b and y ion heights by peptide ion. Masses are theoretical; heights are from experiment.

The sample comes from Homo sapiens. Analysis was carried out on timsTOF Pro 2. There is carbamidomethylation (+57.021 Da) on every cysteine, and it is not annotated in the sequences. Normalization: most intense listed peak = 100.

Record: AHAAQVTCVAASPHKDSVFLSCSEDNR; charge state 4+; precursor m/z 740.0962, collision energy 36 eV
209.103;18 [b2]
280.140;9 [b3]
289.162;16 [y2]
340.180;48 [b7(2+)]
351.178;16 [b4]
390.651;37 [y6(2+)]
404.189;22 [y3]
434.167;21 [y7(2+)]
469.729;10 [b9(2+)]
479.236;28 [b5]
490.709;21 [y8(2+)]
505.248;38 [b10(2+)]
533.231;18 [y4]
578.305;44 [b6]
584.282;5 [b12(2+)]
620.263;100 [y5]
679.352;22 [b7]
701.338;4 [b14(2+)]
714.807;10 [y12(2+)]
780.294;42 [y6]
822.899;10 [b16(2+)]
839.383;18 [b8]
847.384;31 [y14(2+)]
866.415;24 [b17(2+)]
867.326;50 [y7]
895.910;32 [y15(2+)]
915.949;33 [b18(2+)]
938.451;8 [b9]
939.426;13 [y16(2+)]
974.945;5 [y17(2+)]
980.410;20 [y8]
989.484;23 [b19(2+)]
1009.488;21 [b10]
1010.463;27 [y18(2+)]
1059.997;13 [y19(2+)]
1080.526;5 [b11]
1127.479;4 [y9]
1140.013;10 [y20(2+)]
1190.536;30 [y21(2+)]
1313.579;4 [y11]
1401.669;19 [b14]
1428.606;8 [y12]

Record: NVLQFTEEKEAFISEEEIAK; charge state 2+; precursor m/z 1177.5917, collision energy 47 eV
455.261;75 [b4]
460.277;20 [y4]
589.319;35 [y5]
602.330;43 [b5]
805.394;42 [y7]
918.478;100 [y8]
1549.790;57 [b13]

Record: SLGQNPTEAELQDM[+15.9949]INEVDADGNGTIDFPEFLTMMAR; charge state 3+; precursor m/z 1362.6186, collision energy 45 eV
500.246;39 [b5]
508.237;55 [y4]
609.285;100 [y5]
827.389;14 [b8]
898.427;61 [b9]
957.940;76 [y17(2+)]
998.480;18 [y8]
1027.469;41 [b10]
1095.533;31 [y9]
1222.049;14 [y22(2+)]
1357.628;37 [y11]
1409.622;51 [y25(2+)]
1530.193;75 [y27(2+)]
1694.755;31 [y30(2+)]

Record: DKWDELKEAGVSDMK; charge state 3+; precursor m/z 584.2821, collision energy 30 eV
278.153;71 [y2]
393.180;43 [y3]
430.208;59 [b3]
480.212;55 [y4]
522.753;72 [b8(2+)]
545.235;73 [b4]
579.281;27 [y5]
586.783;33 [b10(2+)]
636.302;57 [y6]
636.317;13 [b11(2+)]
661.319;32 [y12(2+)]
674.278;13 [b5]
679.833;55 [b12(2+)]
707.339;100 [y7]
737.346;79 [b13(2+)]
754.359;52 [y13(2+)]
787.362;31 [b6]
836.382;71 [y8]
915.457;32 [b7]
1044.500;13 [b8]
1077.561;15 [y10]
1115.537;28 [b9]
1206.604;13 [y11]

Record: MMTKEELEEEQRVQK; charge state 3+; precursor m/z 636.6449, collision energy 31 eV
263.088;39 [b2]
364.136;53 [b3]
394.225;42 [y6(2+)]
458.746;25 [y7(2+)]
523.267;21 [y8(2+)]
530.341;37 [y4]
644.331;24 [y10(2+)]
658.399;54 [y5]
708.852;89 [y11(2+)]
772.899;37 [y12(2+)]
787.442;52 [y6]
823.423;62 [y13(2+)]
881.411;11 [b14(2+)]
888.943;100 [y14(2+)]
992.443;10 [b8]
1045.527;67 [y8]

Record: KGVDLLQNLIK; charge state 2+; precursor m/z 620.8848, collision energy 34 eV
260.197;57 [y2]
400.219;45 [b4]
487.324;43 [y4]
513.303;100 [b5]
615.382;12 [y5]
626.387;26 [b6]
728.466;33 [y6]
754.446;54 [b7]
841.551;55 [y7]
868.489;40 [b8]
956.578;46 [y8]
1094.657;57 [b10]
1112.667;18 [y10]

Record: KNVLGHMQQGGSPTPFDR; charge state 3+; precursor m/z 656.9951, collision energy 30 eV
325.193;11 [b6(2+)]
342.214;24 [b3]
366.687;44 [y6(2+)]
410.203;39 [y7(2+)]
437.214;23 [y3]
454.742;100 [b8(2+)]
455.298;39 [b4]
512.319;33 [b5]
518.771;96 [b9(2+)]
534.267;50 [y4]
547.282;33 [b10(2+)]
595.283;38 [y11(2+)]
619.309;42 [b12(2+)]
635.315;29 [y5]
649.378;31 [b6]
660.804;42 [y12(2+)]
718.359;8 [b14(2+)]
729.333;49 [y13(2+)]
732.367;68 [y6]
757.844;48 [y14(2+)]
780.419;38 [b7]
819.400;46 [y7]
863.920;21 [y16(2+)]
876.421;54 [y8]
920.942;48 [y17(2+)]
933.442;55 [y9]
1061.501;31 [y10]
1189.560;9 [y11]
1237.611;8 [b12]
1320.600;30 [y12]

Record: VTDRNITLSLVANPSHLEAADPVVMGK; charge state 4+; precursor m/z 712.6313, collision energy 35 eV
335.175;74 [y3]
400.717;100 [b7(2+)]
434.243;91 [y4]
472.251;19 [b4]
500.775;98 [b9(2+)]
533.312;47 [y5]
586.294;47 [b5]
630.364;98 [y6]
633.829;76 [y12(2+)]
699.378;60 [b6]
699.391;84 [b13(2+)]
725.872;21 [y14(2+)]
745.391;40 [y7]
800.426;17 [b7]
816.428;43 [y8]
818.412;43 [y16(2+)]
867.946;60 [y17(2+)]
887.466;22 [y9]
913.510;98 [b8]
916.505;19 [b17(2+)]
968.004;41 [y19(2+)]
981.026;50 [b18(2+)]
1000.542;22 [b9]
1016.508;88 [y10]
1016.545;83 [b19(2+)]
1024.546;64 [y20(2+)]
1075.070;83 [y21(2+)]
1109.577;22 [b21(2+)]
1113.626;64 [b10]
1131.612;38 [y22(2+)]
1212.695;21 [b11]
1266.651;22 [y12]
1450.736;21 [y14]

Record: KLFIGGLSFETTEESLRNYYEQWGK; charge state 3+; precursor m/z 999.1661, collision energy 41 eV
365.237;15 [b7(2+)]
389.255;89 [b3]
390.214;53 [y3]
502.339;26 [b4]
518.272;73 [y4]
559.360;100 [b5]
616.382;41 [b6]
647.315;42 [y5]
722.354;18 [y11(2+)]
729.466;15 [b7]
952.445;15 [y15(2+)]
963.566;47 [b9]
1093.560;48 [b19(2+)]
1134.016;15 [y18(2+)]
1190.558;15 [y19(2+)]
1239.613;42 [b21(2+)]
1243.585;35 [y9]
1247.580;77 [y21(2+)]
1303.642;45 [b22(2+)]
1304.122;80 [y22(2+)]
1377.656;59 [y23(2+)]
1423.747;68 [b13]
1434.198;44 [y24(2+)]
1639.821;45 [b15]

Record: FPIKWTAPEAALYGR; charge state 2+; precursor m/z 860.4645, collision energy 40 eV
245.128;96 [b2]
358.213;40 [b3]
395.204;33 [y3]
486.307;100 [b4]
508.288;18 [y4]
579.325;60 [y5]
650.362;30 [y6]
672.387;77 [b5]
773.434;56 [b6]
844.472;63 [b7]
876.457;67 [y8]
947.495;100 [y9]
1048.542;82 [y10]
1141.604;14 [b10]
1234.621;58 [y11]
1362.716;64 [y12]
1475.801;14 [y13]